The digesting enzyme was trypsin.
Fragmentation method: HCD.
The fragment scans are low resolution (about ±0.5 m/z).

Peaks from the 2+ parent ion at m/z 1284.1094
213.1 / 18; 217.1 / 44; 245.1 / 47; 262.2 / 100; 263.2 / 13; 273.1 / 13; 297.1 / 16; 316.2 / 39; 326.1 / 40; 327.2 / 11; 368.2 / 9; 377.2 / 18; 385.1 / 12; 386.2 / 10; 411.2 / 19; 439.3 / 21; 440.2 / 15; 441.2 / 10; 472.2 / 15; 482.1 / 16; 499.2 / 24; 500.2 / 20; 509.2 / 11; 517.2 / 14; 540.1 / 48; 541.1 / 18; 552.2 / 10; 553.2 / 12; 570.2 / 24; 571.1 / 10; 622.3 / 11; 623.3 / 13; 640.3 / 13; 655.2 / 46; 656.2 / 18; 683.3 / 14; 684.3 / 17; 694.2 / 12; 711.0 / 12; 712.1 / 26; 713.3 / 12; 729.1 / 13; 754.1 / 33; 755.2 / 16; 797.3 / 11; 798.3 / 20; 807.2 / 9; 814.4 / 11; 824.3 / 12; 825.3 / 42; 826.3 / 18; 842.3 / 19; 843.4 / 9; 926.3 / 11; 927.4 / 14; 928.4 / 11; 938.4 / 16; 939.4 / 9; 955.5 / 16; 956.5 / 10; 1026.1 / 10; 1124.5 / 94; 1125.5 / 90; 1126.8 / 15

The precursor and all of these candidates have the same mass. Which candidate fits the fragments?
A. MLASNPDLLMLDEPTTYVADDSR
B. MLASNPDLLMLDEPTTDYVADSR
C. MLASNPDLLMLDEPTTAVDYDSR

Best fit: C
For the b and y ions, the match counts are 15 for A, 15 for B and 18 for C.

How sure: 99%
Labelled peaks: 262.2 y2 | 1124.5 y10 | 540.1 y4 | 245.1 b2 | 655.2 y5 | 217.1 a2 | 825.3 y7 | 316.2 b3 | 754.1 y6 | 712.1 b7-NH3 | 499.2 b5-H2O | 842.3 b8 | 541.1 y4 isotope | 377.2 y3 | 826.3 y7 isotope | 656.2 y5 isotope | 755.2 y6 isotope | 955.5 b9 | 938.4 b9-NH3 | 517.2 b5 | 927.4 a9 | 729.1 b7 | 385.1 b4-H2O | 824.3 b8-H2O | 713.3 b7-NH3 isotope | 926.3 y8 | 814.4 a8 | 956.5 b9 isotope | 1026.1 y18++ | 939.4 b9-NH3 isotope | 843.4 b8 isotope